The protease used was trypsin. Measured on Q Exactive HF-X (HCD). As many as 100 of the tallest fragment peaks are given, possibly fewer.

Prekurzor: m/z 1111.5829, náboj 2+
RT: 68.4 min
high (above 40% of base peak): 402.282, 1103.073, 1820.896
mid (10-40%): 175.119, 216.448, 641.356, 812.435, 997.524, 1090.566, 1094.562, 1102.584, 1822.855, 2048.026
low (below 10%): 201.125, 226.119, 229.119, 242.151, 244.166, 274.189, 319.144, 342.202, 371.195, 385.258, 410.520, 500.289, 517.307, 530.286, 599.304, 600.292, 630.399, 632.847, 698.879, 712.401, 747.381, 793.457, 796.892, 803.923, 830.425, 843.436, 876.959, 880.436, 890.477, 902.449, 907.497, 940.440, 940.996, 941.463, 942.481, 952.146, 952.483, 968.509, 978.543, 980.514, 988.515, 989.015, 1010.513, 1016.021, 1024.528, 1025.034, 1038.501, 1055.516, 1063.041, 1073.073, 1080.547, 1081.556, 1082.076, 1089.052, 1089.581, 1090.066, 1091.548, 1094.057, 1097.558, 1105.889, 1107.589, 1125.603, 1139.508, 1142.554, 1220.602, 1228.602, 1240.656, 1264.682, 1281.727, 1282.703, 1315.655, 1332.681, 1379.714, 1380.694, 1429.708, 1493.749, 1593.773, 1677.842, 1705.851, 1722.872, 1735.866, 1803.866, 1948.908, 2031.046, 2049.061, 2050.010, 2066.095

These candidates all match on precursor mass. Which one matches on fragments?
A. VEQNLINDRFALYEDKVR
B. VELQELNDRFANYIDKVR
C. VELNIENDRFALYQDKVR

Choose B, VELQELNDRFANYIDKVR.

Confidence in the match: 0.99
Peak annotations:
175.119	y1
274.189	y2
402.282	y3
517.307	y4
630.399	y5
793.457	y6
907.497	y7
978.543	y8
1125.603	y9
1281.727	y10
641.356	y10(2+)
698.879	y11(2+)
812.435	y13(2+)
876.959	y14(2+)
940.996	y15(2+)
997.524	y16(2+)
229.119	b2
342.202	b3
599.304	b5
712.401	b6
941.463	b8
1097.558	b9
1315.655	b11
1429.708	b12
796.892	b13(2+)
1705.851	b14
1820.896	b15
2048.026	b17
1024.528	b17(2+)
385.258	y3-NH3
500.289	y4-NH3
890.477	y7-NH3
1107.589	y9-H2O
1264.682	y10-NH3
632.847	y10-NH3(2+)
1379.714	y11-NH3
1493.749	y12-NH3
747.381	y12-NH3(2+)
803.923	y13-NH3(2+)
1735.866	y14-NH3
988.515	y16-H2O(2+)
989.015	y16-NH3(2+)
1080.547	b9-NH3
1803.866	b15-NH3
902.449	b15-NH3(2+)
2031.046	b17-NH3
1016.021	b17-NH3(2+)
201.125	a2
1102.584	precursor-H2O(2+)
1103.073	precursor-NH3(2+)
242.151	internal LQ
371.195	internal ELQ
1025.034	b17(2+) iso1